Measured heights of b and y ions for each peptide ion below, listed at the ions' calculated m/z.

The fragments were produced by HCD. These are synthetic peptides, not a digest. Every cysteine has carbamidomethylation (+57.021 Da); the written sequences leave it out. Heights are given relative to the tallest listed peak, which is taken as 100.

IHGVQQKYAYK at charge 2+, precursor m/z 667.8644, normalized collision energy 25
147.113 8 y1
251.150 72 b2
308.172 10 b3
310.176 15 y2
381.213 8 y3
407.240 12 b4
477.761 2 b8^2
513.280 4 b9^2
535.299 5 b5
542.793 13 y9^2
544.277 7 y4
594.812 13 b10^2
611.322 87 y10^2
663.357 7 b6
672.372 2 y5
791.452 6 b7
800.430 5 y6
928.489 14 y7
954.516 4 b8
1025.553 10 b9
1027.557 5 y8
1084.579 100 y9
1188.616 10 b10

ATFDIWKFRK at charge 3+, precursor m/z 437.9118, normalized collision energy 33
147.113 4 y1
173.092 17 b2
289.692 1 y4^2
303.214 7 y2
382.732 21 y5^2
439.274 26 y6^2
450.282 51 y3
496.787 36 y7^2
570.322 56 y8^2
578.377 67 y4
620.846 23 y9^2
764.457 100 y5
877.541 24 y6
992.568 34 y7
1139.636 2 y8

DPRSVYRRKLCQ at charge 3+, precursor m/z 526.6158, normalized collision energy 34
147.076 80 y1
307.107 28 y2
548.286 16 y4
561.814 14 y8^2
605.330 100 y9^2
636.370 14 b10^2
683.380 5 y10^2
704.387 9 y5

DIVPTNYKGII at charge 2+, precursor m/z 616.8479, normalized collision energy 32
132.102 11 y1
229.118 100 b2
245.186 2 y2
297.186 1 y5^2
302.207 1 y3
328.187 10 b3
404.732 1 y7^2
425.239 1 b4
430.302 10 y4
453.258 63 y8^2
502.792 8 y9^2
593.366 4 y5
707.409 7 y6
808.456 8 y7
905.509 37 y8
988.510 2 b9
1004.578 3 y9
1101.594 1 b10

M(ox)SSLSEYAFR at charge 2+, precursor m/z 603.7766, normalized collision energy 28
175.119 9 y1
235.075 66 b2
322.107 14 b3
322.187 10 y2
386.685 1 y6^2
393.224 17 y3
435.191 3 b4
443.227 2 y7^2
522.223 2 b5
556.288 31 y4
651.265 1 b6
685.330 26 y5
772.362 100 y6
814.329 1 b7
885.446 43 y7
972.479 55 y8
1059.510 20 y9

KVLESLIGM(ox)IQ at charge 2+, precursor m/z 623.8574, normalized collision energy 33
147.076 100 y1
228.171 3 b2
260.160 72 y2
335.710 1 b6^2
341.255 7 b3
392.252 3 b7^2
407.196 4 y3
420.763 10 b8^2
464.217 10 y4
470.297 7 b4
494.281 5 b9^2
550.823 1 b10^2
557.329 5 b5
577.301 5 y5
670.413 21 b6
690.385 1 y6
777.417 1 y7
783.497 21 b7
840.519 25 b8
987.554 30 b9
1100.638 10 b10

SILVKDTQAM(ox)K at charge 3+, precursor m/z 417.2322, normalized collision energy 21
147.113 1 y1
201.123 12 b2
294.148 1 y2
314.207 1 b3
365.185 1 y3
419.210 13 y7^2
468.745 15 y8^2
525.287 100 y9^2
581.829 1 y10^2
594.292 1 y5
709.319 4 y6
757.445 1 b7
837.413 6 y7
936.482 1 y8

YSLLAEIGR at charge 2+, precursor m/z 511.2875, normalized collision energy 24
175.119 1 y1
232.140 7 y2
251.103 31 b2
273.156 1 y5^2
329.698 2 y6^2
345.224 10 y3
364.187 22 b3
386.240 13 y7^2
429.756 1 y8^2
474.267 28 y4
477.271 10 b4
545.304 100 y5
548.308 3 b5
658.388 68 y6
677.350 2 b6
771.472 46 y7
790.435 1 b7
858.504 24 y8

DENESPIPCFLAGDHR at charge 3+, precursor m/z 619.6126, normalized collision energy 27
175.119 10 y1
245.077 22 b2
312.178 20 y2
359.120 7 b3
488.162 14 b4
536.753 100 y9^2
555.263 17 y5
593.295 9 y10^2
641.822 48 y11^2
668.347 9 y6
685.338 28 y12^2
785.331 6 b7
806.880 21 y14^2
815.416 11 y7
975.447 6 y8
1072.499 66 y9